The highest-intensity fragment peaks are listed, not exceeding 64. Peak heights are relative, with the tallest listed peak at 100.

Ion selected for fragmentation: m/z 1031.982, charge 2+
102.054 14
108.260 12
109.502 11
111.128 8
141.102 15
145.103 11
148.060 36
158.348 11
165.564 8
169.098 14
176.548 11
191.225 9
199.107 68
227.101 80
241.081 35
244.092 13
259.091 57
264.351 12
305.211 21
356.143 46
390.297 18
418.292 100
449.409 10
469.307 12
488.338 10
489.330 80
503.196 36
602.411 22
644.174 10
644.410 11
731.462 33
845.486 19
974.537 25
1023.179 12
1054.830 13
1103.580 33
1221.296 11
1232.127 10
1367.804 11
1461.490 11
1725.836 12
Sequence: [+304.2054]-LALENEEVDGDAPEEE
How sure: high
Elemental formula: C79[13C]7H135N20[15N]O37
Calculated monoisotopic mass: 2061.9533 Da
Explained intensity: 71%
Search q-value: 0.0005
Source protein: S1 motif domain-containing protein (PTTT1_LOCUS52902, A0A8J9X8M4)
Position in protein: 305-320
Precursor neutral mass: 2061.949 Da
Residues whose order the peaks leave open: V8-A12, P13-E15
Annotation: y1 148.060, y4 503.196, b1 418.292, b2 489.330, b3 602.411, b4 731.462, b5 845.486, b6 974.537, b7 1103.580, y2-H2O 259.091, a1 390.297, internal PE-CO 199.107, internal PE 227.101, internal EN 244.092, internal PEE 356.143, Imm-E 102.054, intact tag 305.211

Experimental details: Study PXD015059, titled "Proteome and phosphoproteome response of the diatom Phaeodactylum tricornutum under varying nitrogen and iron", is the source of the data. Species sampled: Phaeodactylum tricornutum. The sample: material: cells. Enzyme used for proteolysis: trypsin. MS instrument: LTQ Orbitrap Velos.